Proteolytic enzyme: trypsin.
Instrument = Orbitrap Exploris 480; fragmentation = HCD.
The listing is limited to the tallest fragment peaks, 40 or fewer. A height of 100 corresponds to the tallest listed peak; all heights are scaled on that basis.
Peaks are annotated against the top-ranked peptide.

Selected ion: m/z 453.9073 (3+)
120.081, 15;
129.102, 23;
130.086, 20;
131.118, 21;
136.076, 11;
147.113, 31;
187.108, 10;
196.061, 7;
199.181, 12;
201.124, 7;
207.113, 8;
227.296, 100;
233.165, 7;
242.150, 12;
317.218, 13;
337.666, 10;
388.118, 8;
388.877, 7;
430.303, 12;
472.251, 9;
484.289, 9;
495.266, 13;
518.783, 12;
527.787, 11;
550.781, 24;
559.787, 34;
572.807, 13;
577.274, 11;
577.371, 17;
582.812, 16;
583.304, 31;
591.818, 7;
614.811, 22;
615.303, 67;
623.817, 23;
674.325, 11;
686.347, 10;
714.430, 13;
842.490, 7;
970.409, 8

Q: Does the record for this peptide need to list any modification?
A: Yes - oxidation on M4.

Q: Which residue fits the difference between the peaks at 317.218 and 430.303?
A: It works out to 113.085, which fits leucine or isoleucine (L/I) (residue mass 113.084).

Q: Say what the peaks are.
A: 147.113 [y1 +K]; 317.218 [y3 +GL]; 430.303 [y4 +L]; 577.371 [y5 +F]; 714.430 [y6 +H]; 842.490 [y7 +Q]; 495.266 [y8++ +M[+15.9949]]; 559.787 [y9++ +E]; 623.817 [y10++ +Q]; 242.150 [b2 +IQ]; 129.102 [y1-H2O]; 130.086 [y1-NH3]; 527.787 [y9-CH4SO++]; 550.781 [y9-H2O++]; 591.818 [y10-CH4SO++]; 614.811 [y10-H2O++]; 615.303 [y10-NH3++]; 120.081 [imm(F)]

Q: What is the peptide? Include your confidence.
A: IQEM[+15.9949]QHFLGLK
Posterior probability: 0.99
Other candidates: nothing close

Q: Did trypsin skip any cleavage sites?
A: Missed cleavages: none.

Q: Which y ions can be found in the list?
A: y1, y3, y4, y5, y6, y7, y8, y9 and y10.

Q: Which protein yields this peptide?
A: Macrophage metalloelastase (MMP12, P39900), residues 64 to 74.

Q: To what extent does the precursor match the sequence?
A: A theoretical m/z of 453.9078 puts the error at -1.2 ppm.